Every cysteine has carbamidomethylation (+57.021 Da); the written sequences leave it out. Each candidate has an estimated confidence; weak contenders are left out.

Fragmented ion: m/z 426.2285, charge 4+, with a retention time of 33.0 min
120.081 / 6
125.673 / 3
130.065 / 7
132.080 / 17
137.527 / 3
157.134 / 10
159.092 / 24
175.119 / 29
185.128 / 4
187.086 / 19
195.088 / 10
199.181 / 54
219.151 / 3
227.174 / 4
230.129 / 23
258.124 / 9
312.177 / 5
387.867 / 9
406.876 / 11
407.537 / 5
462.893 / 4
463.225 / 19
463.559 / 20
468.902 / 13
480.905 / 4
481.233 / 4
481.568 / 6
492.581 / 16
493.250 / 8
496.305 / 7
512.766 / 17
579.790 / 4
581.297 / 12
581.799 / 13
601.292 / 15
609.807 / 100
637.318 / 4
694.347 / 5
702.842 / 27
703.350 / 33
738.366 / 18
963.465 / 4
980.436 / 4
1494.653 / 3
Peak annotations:
y1: 175.119
y2: 312.177
y4: 496.305
y8²⁺: 512.766
y9²⁺: 581.297
y9³⁺: 387.867
y10²⁺: 609.807
y10³⁺: 406.876
y11²⁺: 702.842
y11³⁺: 468.902
y12²⁺: 738.366
y12³⁺: 492.581
b2: 227.174
y10-NH3²⁺: 601.292
a2: 199.181
int. IA-CO: 157.134
int. IA: 185.128
int. GH: 195.088
int. AW-CO: 230.129
int. AW: 258.124
immonium W: 159.092
y9²⁺ iso1: 581.799
y11²⁺ iso1: 703.350
Candidate: LIAWGHNREEALHR, probability 0.99
Modified residues: none
Share of listed intensity explained: 75%
Bond coverage: 8 of 13
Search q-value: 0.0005
Protein match: Biotin carboxylase (lpg1829, Q5ZUG9)
Residues: 412-425
Protein's organism: Legionella pneumophila
Order not fixed by the main ion series: N7-E10, A11-L12

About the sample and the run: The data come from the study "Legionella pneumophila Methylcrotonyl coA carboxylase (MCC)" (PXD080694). Species listed for the study: Legionella pneumophila subsp. pneumophila and Legionella pneumophila subsp. pneumophila str. Philadelphia 1. Conditions of this sample: strain: Philadelphia 1 (ATCC 33152); extract: StrepXT affinity purification, SDS-PAGE gel band. The peptides come from proteins digested with trypsin. Which instrument? Orbitrap Exploris 240.